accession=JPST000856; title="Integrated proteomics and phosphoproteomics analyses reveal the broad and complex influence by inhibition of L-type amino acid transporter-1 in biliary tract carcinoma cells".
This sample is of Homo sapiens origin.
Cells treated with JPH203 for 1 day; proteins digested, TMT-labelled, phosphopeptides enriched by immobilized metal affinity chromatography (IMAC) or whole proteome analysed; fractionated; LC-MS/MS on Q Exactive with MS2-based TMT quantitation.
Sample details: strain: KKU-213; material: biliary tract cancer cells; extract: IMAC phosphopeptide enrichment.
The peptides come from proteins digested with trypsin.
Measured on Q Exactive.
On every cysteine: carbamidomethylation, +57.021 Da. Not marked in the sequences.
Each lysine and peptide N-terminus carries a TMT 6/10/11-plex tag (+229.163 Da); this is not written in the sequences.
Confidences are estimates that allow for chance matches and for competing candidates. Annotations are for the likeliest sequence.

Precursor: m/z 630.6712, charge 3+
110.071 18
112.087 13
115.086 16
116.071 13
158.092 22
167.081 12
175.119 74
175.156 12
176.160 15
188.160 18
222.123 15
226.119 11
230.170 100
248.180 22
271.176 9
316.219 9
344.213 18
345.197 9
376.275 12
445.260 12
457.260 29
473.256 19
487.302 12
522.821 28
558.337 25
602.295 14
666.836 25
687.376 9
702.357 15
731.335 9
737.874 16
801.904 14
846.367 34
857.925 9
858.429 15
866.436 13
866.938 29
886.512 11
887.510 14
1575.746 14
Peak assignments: y1 +R 175.119, y4 +AQL 487.302, y5 +A 558.337, y6 +E 687.376, y7^2+ +K 522.821, b1 +N 344.213, b2 +E 473.256, b3 +E 602.295, b4 +E 731.335, b5 +D 846.367, b7^2+ +KE 666.836, b8^2+ +A 702.357, b9^2+ +A 737.874, b10^2+ +Q 801.904, y1-NH3 158.092, y2-NH3 271.176, a1 316.219, a2 445.260, Imm-R-NH3 112.087, cleaved tag 230.170
Match: NEEEDKEAAQLR
Probability: 99%
Modifications: only the fixed ones | Formula: C73[13C]8H134N20[15N]2O29 | Precursor error: +1.1 ppm | Cleavages seen: 11 of 11 | Source protein: Elongation factor 1-delta (EEF1D, P29692) | Position in protein: 164-175 | Organism: Homo sapiens | Observed mass: 1888.992 Da | Cleavage: one end was not made by the enzyme | Residues whose order the peaks leave open: none